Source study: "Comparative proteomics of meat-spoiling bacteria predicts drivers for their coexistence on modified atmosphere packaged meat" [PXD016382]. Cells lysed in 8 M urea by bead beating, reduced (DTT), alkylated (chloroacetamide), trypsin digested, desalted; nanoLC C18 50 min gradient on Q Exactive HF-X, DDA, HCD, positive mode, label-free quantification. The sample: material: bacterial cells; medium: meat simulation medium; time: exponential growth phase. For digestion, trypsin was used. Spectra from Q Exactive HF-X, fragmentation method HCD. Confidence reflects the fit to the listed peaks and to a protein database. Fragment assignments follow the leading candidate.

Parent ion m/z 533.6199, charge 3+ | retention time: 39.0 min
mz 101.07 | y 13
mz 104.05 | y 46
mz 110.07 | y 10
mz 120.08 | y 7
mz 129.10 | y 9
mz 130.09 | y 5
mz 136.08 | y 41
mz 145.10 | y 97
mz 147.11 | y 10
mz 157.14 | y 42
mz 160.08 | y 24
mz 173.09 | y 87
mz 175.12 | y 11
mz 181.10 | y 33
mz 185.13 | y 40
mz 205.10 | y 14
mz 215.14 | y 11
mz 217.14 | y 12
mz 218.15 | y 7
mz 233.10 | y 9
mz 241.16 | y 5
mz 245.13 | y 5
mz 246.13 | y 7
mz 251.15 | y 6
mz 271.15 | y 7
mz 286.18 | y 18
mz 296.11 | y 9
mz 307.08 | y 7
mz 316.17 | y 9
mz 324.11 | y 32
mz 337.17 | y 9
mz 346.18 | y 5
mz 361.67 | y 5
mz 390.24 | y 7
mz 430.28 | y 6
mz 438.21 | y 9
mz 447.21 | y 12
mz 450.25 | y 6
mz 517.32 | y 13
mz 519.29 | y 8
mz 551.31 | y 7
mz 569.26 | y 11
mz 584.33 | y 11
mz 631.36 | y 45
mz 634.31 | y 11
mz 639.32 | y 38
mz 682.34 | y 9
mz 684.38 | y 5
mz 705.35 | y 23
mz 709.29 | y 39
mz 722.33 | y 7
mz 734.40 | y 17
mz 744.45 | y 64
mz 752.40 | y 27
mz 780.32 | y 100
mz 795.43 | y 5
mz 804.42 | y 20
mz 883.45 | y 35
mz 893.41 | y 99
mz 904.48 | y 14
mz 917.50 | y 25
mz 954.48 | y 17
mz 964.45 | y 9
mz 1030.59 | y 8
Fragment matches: y(1) +K (147.11); y(2) +A (218.15); y(4) +AT (390.24); y(5) +E (519.29); y(6) +D (634.31); y(7) +A (705.35); y(8) +V (804.42); y(9) +L (917.50); y(10) +I (1030.59); y(11)++ +H (584.33); y(14)++ +TAQ (734.40); b(2) +MT (233.10); b(5) +AQH (569.26); b(6) +I (682.34); b(7) +L (795.43); y(1)-H2O (129.10); y(1)-NH3 (130.09); y(9)-H2O++ (450.25); a(2) (205.10); immonium Q (101.07); immonium M (104.05); immonium H (110.07)
Sequence: MTAQHILVADEATAK
Match confidence: very high, 99%
Chemical formula: C68H115N19O23S | Calculated monoisotopic mass: 1597.8134 Da | Precursor error: +15.3 ppm | Bonds covered: 12 of 14 | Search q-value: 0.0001 | Source protein: Foldase protein PrsA (prsA, A0AAW9K2S6) | Position in protein: 140-154 | Stretches of unproven order: A3-Q4, A12-T13
Likely also present: YC(cam)INSAALR (2+), giving y(1) (175.12); b(2) (324.11); y(4) (430.28); y(5) (517.32); y(6) (631.36); y(7) (744.45); y(8) (904.48)